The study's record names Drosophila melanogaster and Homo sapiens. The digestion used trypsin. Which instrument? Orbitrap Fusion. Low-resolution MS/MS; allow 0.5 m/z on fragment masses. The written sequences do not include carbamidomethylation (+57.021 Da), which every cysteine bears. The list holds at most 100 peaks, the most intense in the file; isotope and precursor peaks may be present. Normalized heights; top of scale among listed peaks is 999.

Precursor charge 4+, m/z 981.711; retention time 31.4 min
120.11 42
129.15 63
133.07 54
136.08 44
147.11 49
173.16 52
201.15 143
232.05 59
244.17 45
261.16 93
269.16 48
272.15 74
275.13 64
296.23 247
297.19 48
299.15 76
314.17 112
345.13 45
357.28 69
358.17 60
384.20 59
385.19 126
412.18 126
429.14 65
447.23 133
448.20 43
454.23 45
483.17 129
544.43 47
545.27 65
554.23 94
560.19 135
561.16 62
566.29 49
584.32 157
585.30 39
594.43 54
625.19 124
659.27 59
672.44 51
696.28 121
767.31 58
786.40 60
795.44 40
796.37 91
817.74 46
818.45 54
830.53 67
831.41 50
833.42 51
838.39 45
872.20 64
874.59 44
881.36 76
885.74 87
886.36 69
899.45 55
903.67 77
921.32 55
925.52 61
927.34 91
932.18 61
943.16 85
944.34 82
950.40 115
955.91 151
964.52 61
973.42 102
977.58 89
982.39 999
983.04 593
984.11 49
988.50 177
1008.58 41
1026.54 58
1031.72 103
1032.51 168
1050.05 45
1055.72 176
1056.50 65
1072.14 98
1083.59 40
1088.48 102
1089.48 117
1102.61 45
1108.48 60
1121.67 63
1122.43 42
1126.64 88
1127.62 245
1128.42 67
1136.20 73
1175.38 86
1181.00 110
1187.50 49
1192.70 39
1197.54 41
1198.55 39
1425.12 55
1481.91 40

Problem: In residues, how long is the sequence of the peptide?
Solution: The peptide is 36 residues long.

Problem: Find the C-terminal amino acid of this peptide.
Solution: Lysine, symbol K.

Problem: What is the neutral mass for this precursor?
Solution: 3922.815 Da. Working: subtract the proton mass 1.00728 from the m/z, then multiply by 4.

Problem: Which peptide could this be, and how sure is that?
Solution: {"LSLACGGTAMNSFDDLQEEHLGYAGVVYEHVLGENK": "99%"}

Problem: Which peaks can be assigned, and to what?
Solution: 147.11 (y1); 261.16 (y2); 447.23 (y4); 560.19 (y5); 796.37 (y7); 925.52 (y8); 1088.48 (y9); 1187.50 (y10); 594.43 (y10 2+); 874.59 (y16 2+); 943.16 (y17 2+); 1072.14 (y19 2+); 1136.20 (y20 2+); 1192.70 (y21 2+); 872.20 (y23 3+); 921.32 (y24 3+); 1425.12 (y25 2+); 950.40 (y25 3+); 1481.91 (y26 2+); 1055.72 (y28 3+); 1108.48 (y30 3+); 201.15 (b2); 314.17 (b3); 385.19 (b4); 545.27 (b5); 955.91 (b18 2+); 429.14 (y4-H2O); 173.16 (a2); 120.11 (immonium F); 136.08 (immonium Y); 448.20 (y4 13C); 561.16 (y5 13C)

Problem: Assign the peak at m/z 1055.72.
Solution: What appears at m/z 1055.72 is y28 3+, namely the last 28 residues (AMNSFDDLQEEHLGYAGVVYEHVLGENK), charge 3+.

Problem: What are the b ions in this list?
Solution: b2, b3, b4, b5 and b18.